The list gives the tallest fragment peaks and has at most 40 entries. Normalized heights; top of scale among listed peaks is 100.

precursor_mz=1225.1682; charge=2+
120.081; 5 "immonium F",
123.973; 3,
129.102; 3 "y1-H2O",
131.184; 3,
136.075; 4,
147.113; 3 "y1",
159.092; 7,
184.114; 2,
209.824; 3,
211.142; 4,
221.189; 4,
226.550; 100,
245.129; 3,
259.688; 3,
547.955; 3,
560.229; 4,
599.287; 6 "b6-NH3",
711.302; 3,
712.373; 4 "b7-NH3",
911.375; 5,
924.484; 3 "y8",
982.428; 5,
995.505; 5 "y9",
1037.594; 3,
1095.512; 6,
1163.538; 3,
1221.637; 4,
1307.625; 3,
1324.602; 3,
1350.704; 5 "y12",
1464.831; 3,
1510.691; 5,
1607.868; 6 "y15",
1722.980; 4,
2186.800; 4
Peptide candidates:
- LIGNSMILGSLEILAEAFTLSEK | low, 60%
Observed mass: 2448.322 Da

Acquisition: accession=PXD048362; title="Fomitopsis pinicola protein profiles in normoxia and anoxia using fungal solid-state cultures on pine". Organism: Fomitopsis pinicola. The enzyme used for digestion was trypsin. Data acquired on Orbitrap Exploris 480.